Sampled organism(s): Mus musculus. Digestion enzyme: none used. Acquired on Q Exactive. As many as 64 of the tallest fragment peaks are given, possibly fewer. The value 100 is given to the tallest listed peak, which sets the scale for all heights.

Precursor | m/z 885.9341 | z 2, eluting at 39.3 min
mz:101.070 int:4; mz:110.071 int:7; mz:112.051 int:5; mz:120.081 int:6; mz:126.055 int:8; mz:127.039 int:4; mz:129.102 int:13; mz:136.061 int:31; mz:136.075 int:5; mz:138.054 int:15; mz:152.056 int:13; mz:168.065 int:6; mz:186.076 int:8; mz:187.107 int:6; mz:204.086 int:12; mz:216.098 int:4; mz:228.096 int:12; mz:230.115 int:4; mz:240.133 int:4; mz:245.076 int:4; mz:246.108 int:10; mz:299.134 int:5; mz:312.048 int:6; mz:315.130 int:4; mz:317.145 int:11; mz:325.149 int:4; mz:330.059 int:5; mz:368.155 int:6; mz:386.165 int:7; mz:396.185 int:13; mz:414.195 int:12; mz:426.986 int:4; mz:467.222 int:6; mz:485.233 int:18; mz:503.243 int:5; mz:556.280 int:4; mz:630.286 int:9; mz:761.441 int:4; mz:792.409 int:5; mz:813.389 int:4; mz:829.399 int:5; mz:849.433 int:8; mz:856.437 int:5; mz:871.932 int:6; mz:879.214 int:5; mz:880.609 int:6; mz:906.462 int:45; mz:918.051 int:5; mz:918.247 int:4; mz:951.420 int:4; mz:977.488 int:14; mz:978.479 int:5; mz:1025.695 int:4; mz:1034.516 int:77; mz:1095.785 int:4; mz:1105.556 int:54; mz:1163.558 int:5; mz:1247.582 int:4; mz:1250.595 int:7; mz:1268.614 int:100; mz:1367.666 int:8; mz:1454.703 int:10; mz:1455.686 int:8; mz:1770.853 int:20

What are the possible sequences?
SSAASVYAGAGGSGSRISVS (near certain, 99%)

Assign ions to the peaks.
| m/z | ion |
|---|---|
| 1268.614 | y14 |
| 1034.516 | y12 |
| 1105.556 | y13 |
| 906.462 | y10 |
| 1770.853 | parent |
| 485.233 | b6-H2O |
| 977.488 | y11 |
| 228.096 | b3-H2O |
| 317.145 | b4 |
| 1454.703 | y16 |
| 246.108 | b3 |
| 849.433 | y9 |
| 1367.666 | y15 |
| 386.165 | b5-H2O |
| 1250.595 | y14-H2O |
| 187.107 | y2-H2O |
| 792.409 | y8 |
| 503.243 | b6 |
| 136.075 | imm. Y |
| 299.134 | b4-H2O |

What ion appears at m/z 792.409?
That's y8 at m/z 792.409, in other words the last 8 residues (SGSRISVS), charge 1+.

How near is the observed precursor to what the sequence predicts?
The mass error is -0.4 ppm, as the calculated m/z is 885.9345.

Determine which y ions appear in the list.
y8, y9, y10, y11, y12, y13, y14, y15 and y16.

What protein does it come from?
Keratin, type I cytoskeletal 18 (Krt18, P05784), residues 31 to 50.